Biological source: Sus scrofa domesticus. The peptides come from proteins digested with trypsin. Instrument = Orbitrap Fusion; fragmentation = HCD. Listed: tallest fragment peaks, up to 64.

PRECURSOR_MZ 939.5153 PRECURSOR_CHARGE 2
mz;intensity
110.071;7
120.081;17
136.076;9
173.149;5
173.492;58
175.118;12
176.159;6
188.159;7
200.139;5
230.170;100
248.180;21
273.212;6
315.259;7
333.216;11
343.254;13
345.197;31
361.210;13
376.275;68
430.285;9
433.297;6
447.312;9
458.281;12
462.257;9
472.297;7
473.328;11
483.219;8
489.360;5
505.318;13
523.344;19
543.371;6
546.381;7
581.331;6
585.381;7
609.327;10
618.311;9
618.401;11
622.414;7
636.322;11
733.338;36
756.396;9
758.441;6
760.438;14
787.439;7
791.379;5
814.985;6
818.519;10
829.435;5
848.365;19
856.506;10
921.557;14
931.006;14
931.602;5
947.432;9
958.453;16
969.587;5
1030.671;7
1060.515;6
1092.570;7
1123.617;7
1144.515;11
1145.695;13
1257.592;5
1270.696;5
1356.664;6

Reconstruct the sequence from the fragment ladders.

Precursor m/z 939.5153 at 2+ works out to 1877.016 Da neutral mass.

Reading the y ions from the C-terminus, with water plus a proton (19.018) as the start:
y1 376.275: +357.257 = K(+229.16)
y2 505.318: +129.043 = E
y3 618.401: +113.083 = L/I
y5 818.519: +200.118 = a gap (could be L/I + S, or T + V, in either order)
y6 931.602: +113.083 = L/I
y7 1030.671: +99.069 = V
y8 1145.695: +115.024 = D
Last y ion to whole peptide (MH+): 732.33 = a gap that this step does not resolve

b ions, from the N-terminus, starting at a proton (1.007):
b1 345.197: +344.190 = D with the terminal +229.16
b2 458.281: +113.084 = L/I
b3 618.311: +160.030 = C(+57.02)
b4 733.338: +115.027 = a gap consistent with D
b5 848.365: +115.027 = D
b6 947.432: +99.067 = V
b7 1060.515: +113.083 = L/I

Result: [TMT6plex]-DLC[Carbamidomethyl][gap 115.027]DVL[gap 200.118]LEK[TMT6plex], incomplete where a mass is shown. Each L may be isoleucine.

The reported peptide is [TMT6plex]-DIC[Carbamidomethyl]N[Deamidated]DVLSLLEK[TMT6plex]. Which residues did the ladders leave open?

115.027: N[Deamidated], 115.027 by calculation
200.118: SL, 200.116 by calculation
Total: 1877.022 Da calculated, 1877.016 Da from the precursor.

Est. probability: 0.99
What each peak is: y1 at 376.275; y2 at 505.318; y3 at 618.401; y5 at 818.519; y6 at 931.602; y7 at 1030.671; y8 at 1145.695; b1 at 345.197; b2 at 458.281; b3 at 618.311; b4 at 733.338; b5 at 848.365; b6 at 947.432; b7 at 1060.515; a2 at 430.285; precursor-NH3(2+) at 931.006; whole tag at 230.170